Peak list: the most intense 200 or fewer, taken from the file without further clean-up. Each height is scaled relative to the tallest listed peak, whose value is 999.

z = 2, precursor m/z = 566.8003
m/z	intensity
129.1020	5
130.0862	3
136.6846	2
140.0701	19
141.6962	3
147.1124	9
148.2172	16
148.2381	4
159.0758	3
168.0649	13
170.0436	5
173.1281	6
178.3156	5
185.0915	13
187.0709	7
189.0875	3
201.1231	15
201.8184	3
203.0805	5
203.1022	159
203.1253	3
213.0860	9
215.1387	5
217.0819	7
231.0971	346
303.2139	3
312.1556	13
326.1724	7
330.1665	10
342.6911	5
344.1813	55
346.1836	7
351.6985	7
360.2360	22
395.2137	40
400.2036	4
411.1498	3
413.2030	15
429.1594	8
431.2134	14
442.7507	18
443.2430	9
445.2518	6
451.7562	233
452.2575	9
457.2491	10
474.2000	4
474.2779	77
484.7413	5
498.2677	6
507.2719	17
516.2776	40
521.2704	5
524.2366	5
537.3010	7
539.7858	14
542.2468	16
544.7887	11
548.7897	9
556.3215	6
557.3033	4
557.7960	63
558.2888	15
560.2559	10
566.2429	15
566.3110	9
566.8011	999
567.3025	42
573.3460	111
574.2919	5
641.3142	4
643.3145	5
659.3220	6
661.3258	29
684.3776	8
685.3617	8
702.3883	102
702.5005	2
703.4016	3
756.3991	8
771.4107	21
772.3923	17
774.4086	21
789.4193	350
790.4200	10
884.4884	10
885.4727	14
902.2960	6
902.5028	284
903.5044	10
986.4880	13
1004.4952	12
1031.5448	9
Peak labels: 147.1124 y1 +K, 303.2139 y2 +R, 360.2360 y3 +G, 474.2779 y4 +N, 573.3460 y5 +V, 702.3883 y6 +E, 351.6985 y6(2+), 789.4193 y7 +S, 395.2137 y7(2+), 902.5028 y8 +L, 451.7562 y8(2+), 1031.5448 y9 +E, 516.2776 y9(2+), 231.0971 b2 +TE, 344.1813 b3 +L, 431.2134 b4 +S, 560.2559 b5 +E, 659.3220 b6 +V, 986.4880 b9 +NGR, 129.1020 y1-18, 130.0862 y1-17, 457.2491 y4-17, 556.3215 y5-17, 684.3776 y6-18, 685.3617 y6-17, 342.6911 y6-18(2+), 771.4107 y7-18, 772.3923 y7-17, 884.4884 y8-18, 885.4727 y8-17, 442.7507 y8-18(2+), 443.2430 y8-17(2+), 507.2719 y9-18(2+), 213.0860 b2-18, 326.1724 b3-18, 413.2030 b4-18, 542.2468 b5-18, 641.3142 b6-18, 484.7413 b9-18(2+), 203.1022 a2, 557.7960 precursor-18(2+), 558.2888 precursor-17(2+), 566.8011 precursor(2+), 173.1281 internal LS-28, 189.0875 internal SE-28, 201.1231 internal LS, 217.0819 internal SE, 312.1556 internal ELS-18, 330.1665 internal ELS, 452.2575 y8(2+) M+1, 567.3025 precursor(2+) M+1, 790.4200 y7 M+1, 903.5044 y8 M+1
Leading candidate: TELSEVNGRK
Match confidence: very strong
Modifications: none
Formula: C46H81N15O18
Theoretical neutral mass: 1131.5884 Da
Cleavages seen: 9 of 9
From protein: BY PROTMAP: gi|472588334|gb|EMS25806.1| lupus La protein [Rhodosporidium toruloides NP11] gi|647396121|emb|CDR38144.1| RHTO0S03e04522g1_1 [Rhodosporidium toruloides] (FGENESH: predicted gene_1.683, A0A0K3C894)
Protein's organism: Rhodotorula toruloides
Stretches of unproven order: none

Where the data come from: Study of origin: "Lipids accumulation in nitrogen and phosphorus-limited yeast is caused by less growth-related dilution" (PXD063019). The study covers Yarrowia lipolytica and Rhodotorula toruloides. Sample conditions: strain: IFO0880; material: cells; method: label-free data-dependent acquisition, Orbitrap Fusion Lumos. Cleavage enzyme: trypsin. Fragmentation used: HCD.